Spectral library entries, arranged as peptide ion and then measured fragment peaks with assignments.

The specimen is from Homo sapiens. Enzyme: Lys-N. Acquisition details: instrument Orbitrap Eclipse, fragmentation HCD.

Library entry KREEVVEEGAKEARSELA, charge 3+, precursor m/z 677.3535
> 671.677 100 = parent-NH3+++
> 775.394 83 = y7
> 129.102 79
> 903.493 48 = y8
> 580.799 47 = y11++
> 647.672 46
> 609.973 45
> 671.349 43 = parent-H2O+++
> 545.777 43
> 870.469 40 = b7
> 646.345 39 = y6
> 638.676 39
> 516.277 37 = y10++
> 914.458 33 = b16++
> 1031.547 29 = y10
> 229.021 27
> 1127.579 27 = b10
> 648.995 27
> 999.508 27 = b8
> 531.783 26
> 575.302 25
> 645.320 24 = y12++
> 638.343 21
> 692.854 21 = b12++
> 600.647 20
> 653.671 20
> 668.344 20
> 628.325 19 = b11++
> 571.796 18 = y11-H2O++
> 662.670 18
> 452.247 18 = y8++
> 565.968 18
> 528.770 18 = b9++
> 653.118 17
> 1099.560 16
> 642.362 15 = b5
> 741.431 14 = b6
> 905.952 14 = b16-NH3++
> 862.453 14
> 806.396 14
> 357.217 14
> 680.987 13
> 915.479 13
> 665.658 13
> 974.520 13 = y9
> 643.352 12
> 871.461 12
> 1160.601 12 = y11
> 971.010 12 = b17++
> 636.313 12 = y12-H2O++
> 566.295 12
> 603.982 12
> 1056.524 11 = b9
> 1289.643 11 = y12
> 736.068 11
> 943.488 11
> 536.784 11
> 629.643 11
> 626.850 11
> 648.656 11
> 587.581 11
> 487.767 11 = y9++
> 500.256 10 = b8++
> 610.656 10
How sure: near certain

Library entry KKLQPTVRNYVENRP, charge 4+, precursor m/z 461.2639
> 783.354 100
> 599.323 93
> 686.307 87
> 129.102 67 = b2++
> 300.166 62
> 392.179 56 = YVE internal
> 672.855 53 = y11++
> 482.216 53
> 629.282 49
> 120.080 44
> 515.256 44 = y4
> 291.654 37
> 624.326 33 = y10++
> 136.076 30 = immonium Y
> 229.022 26
> 377.203 24
> 753.401 22
> 573.802 21 = y9++
> 736.402 21
> 217.119 19
> 484.300 19
> 350.214 18
> 581.315 18
> 392.688 16
> 155.081 15
> 218.648 15
> 390.232 15
> 582.297 15
> 683.381 14
> 349.710 14
> 656.369 14
> 389.731 14
> 665.364 14
> 533.328 13 = b9++
> 583.854 13
> 386.214 13 = y3
> 130.050 13
> 389.244 12
> 379.916 12
> 623.327 12
> 427.936 12
> 526.828 11
> 524.819 11 = b9-NH3++
> 663.850 11 = y11-H2O++
> 436.740 11
> 694.364 11
> 560.641 10
> 275.125 10
> 425.751 10
> 368.706 10
> 568.313 9
> 264.172 9
> 298.894 9
> 346.200 8
> 267.055 8
> 196.136 8
> 143.813 8
> 161.965 8
> 132.527 7
How sure: near certain